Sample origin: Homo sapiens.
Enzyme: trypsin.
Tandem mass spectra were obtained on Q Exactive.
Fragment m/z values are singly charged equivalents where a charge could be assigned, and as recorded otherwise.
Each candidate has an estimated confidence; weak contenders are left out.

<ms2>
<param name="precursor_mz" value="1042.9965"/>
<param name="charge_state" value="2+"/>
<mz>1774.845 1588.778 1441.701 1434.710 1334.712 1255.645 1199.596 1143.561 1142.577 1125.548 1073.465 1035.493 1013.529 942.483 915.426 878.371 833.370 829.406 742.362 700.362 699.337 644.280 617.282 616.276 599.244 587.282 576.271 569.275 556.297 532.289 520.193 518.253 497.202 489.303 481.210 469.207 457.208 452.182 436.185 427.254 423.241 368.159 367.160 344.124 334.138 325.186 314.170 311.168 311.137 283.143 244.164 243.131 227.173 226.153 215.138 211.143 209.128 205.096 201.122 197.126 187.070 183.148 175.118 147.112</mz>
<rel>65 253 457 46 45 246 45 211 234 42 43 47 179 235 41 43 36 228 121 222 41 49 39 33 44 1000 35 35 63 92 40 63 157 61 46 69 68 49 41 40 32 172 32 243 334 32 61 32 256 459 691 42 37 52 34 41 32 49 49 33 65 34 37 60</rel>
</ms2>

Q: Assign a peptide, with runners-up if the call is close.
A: YFGEFGEIEAIELPMDPK - almost certain

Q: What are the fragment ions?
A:
147.112	y1
183.148	internal LP-CO
187.070	internal GE
205.096	internal FG
211.143	internal LP
215.138	internal EI-CO
226.153	y2-H2O
243.131	internal EI
244.164	y2
283.143	a2
311.137	b2
314.170	internal IEA
334.138	internal FGE
344.124	internal PMD
368.159	b3
427.254	internal IEAI
457.208	internal LPMD
469.207	a4
497.202	b4
569.275	y5-H2O
587.282	y5
700.362	y6
829.406	y7
942.483	y8
1013.529	y9
1125.548	y10-NH3
1142.577	y10
1255.645	y11
1441.701	y13
1588.778	y14
1774.845	y16

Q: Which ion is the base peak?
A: The ion at m/z 587.282 is y5, corresponding to the last 5 residues (PMDPK), charge 1+.

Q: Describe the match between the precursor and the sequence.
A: The deviation from the calculated m/z of 1042.9979 is -1.3 ppm.

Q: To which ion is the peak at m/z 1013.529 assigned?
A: m/z 1013.529 is y9: the last 9 residues (AIELPMDPK), charge 1+.

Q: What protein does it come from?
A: Heterogeneous nuclear ribonucleoprotein A/B (HNRNPAB, Q99729), residues 173 to 190.